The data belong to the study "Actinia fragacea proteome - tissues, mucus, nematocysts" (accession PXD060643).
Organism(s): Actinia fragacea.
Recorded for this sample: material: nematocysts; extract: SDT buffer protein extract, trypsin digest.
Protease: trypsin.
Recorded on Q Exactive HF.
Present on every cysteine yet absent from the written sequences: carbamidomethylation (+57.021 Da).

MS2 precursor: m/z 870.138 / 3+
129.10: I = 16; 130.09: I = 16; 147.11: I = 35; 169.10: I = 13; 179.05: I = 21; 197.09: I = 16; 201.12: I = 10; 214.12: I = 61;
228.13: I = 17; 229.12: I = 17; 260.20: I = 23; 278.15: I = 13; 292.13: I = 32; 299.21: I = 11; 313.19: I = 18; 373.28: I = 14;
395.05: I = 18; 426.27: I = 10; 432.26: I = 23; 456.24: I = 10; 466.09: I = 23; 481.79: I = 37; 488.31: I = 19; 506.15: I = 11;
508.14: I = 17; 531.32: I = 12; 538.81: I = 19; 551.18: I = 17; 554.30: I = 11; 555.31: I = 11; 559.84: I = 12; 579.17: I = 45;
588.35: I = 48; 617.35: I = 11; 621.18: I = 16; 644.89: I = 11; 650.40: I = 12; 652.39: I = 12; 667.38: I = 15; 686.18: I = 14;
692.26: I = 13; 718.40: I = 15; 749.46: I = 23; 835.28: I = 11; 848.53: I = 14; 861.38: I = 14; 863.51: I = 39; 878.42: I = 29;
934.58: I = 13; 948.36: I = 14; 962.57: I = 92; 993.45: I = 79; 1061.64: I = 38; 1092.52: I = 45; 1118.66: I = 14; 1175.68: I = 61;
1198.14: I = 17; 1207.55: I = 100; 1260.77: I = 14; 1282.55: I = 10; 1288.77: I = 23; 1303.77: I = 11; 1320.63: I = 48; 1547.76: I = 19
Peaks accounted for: 147.11 = y1, 260.20 = y2, 373.28 = y3, 488.31 = y4, 617.35 = y5, 718.40 = y6, 878.42 = y7, 993.45 = y8, 1092.52 = y9, 1207.55 = y10, 1320.63 = y11, 1547.76 = y14, 1198.14 = y22²⁺, 214.12 = b2, 554.30 = b5, 667.38 = b6, 863.51 = b8, 432.26 = b8²⁺, 962.57 = b9, 481.79 = b9²⁺, 1061.64 = b10, 531.32 = b10²⁺, 1118.66 = b11, 559.84 = b11²⁺, 1175.68 = b12, 588.35 = b12²⁺, 1288.77 = b13, 644.89 = b13²⁺, 129.10 = y1-H2O, 130.09 = y1-NH3, 197.09 = b2-NH3, 934.58 = a9, 1260.77 = a13, 201.12 = LD-CO internal, 228.13 = GGL internal, 229.12 = LD internal, 313.19 = VVGG internal, 506.15 = DCTE internal, 650.40 = PSRLPV internal
Possible sequences: {"VNPSRLPVVVGGLLDVDCTEDIIK": "99%"}
PTMs: only the fixed ones | Protein: Clathrin heavy chain (LOC116303332, A0A6P8IR16) | Residues: 808-831 | Measured neutral mass: 2607.392 Da